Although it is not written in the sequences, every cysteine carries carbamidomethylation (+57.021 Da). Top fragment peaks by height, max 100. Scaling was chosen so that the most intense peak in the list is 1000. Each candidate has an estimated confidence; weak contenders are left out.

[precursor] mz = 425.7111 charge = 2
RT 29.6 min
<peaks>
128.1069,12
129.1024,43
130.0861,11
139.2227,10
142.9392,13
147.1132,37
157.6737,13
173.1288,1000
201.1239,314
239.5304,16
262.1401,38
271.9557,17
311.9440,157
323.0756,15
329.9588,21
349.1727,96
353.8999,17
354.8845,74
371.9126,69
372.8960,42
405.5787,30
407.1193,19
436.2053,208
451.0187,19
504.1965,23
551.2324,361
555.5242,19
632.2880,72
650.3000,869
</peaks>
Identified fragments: 173.1288 is a(2), 650.3000 is y(6), 551.2324 is y(5), 201.1239 is b(2), 436.2053 is y(4), 349.1727 is y(3), 632.2880 is y(6)-H2O, 129.1024 is y(1)-H2O, 262.1401 is y(2), 147.1132 is y(1), 130.0861 is y(1)-NH3
Interpretation: SLVN(+0.98)SSDK
Est. probability: 99%
Lower-ranked matches: -
Chemical formula: C34H59N9O16; Theoretical neutral mass: 849.4080 Da; Precursor mass error: -0.4 ppm; Matched intensity: 84%; Precursor neutral mass: 849.408 Da

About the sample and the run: Species: Homo sapiens. The proteins were cleaved with trypsin. Fragmentation was carried out by HCD.